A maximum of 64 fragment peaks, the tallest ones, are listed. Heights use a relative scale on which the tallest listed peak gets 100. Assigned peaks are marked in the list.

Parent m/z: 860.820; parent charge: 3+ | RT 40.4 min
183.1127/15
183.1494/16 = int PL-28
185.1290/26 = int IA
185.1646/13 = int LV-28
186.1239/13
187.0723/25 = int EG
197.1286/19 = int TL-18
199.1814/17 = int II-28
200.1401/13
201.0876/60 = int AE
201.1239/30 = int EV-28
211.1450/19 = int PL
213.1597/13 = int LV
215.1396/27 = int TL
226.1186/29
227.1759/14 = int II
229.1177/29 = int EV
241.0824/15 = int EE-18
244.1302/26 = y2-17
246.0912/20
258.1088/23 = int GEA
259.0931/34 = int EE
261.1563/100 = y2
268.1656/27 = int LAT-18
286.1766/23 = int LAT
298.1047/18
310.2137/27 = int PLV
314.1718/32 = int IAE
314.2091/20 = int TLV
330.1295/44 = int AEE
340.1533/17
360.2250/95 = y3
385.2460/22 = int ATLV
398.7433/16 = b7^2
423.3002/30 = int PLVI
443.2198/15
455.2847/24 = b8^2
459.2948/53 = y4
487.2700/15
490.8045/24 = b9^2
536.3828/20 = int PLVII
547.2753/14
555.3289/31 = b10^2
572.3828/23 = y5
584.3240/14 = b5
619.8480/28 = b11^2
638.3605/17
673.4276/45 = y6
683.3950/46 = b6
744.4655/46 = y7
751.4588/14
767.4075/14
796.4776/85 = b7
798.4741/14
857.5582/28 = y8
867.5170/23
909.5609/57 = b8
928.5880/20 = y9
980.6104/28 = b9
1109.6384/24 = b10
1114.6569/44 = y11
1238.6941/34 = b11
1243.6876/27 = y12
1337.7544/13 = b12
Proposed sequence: MGK[Carbamidomethyl]PLVIIAEEVEGEALATLVVNK
Reliability: 40%
Close rivals: M[Carbamidomethyl]GKPLVIIAEEVEGEALATLVVNK, 25%; [Carbamidomethyl]-MGKPLVIIAEEVEGEALATLVVNK, 5%
Precursor neutral mass: 2579.438 Da

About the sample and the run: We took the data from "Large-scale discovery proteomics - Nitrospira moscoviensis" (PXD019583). This sample is of Nitrospira moscoviensis origin. Experimental condition: strain: M-1; genome: NZ_CP011801.1; material: cells; medium: NOB mineral salts medium with nitrite; setting: membrane bioreactor, steady state; extract: membrane protein fraction (DDM solubilised). Enzyme used for proteolysis: trypsin. For these measurements the instrument was Q Exactive.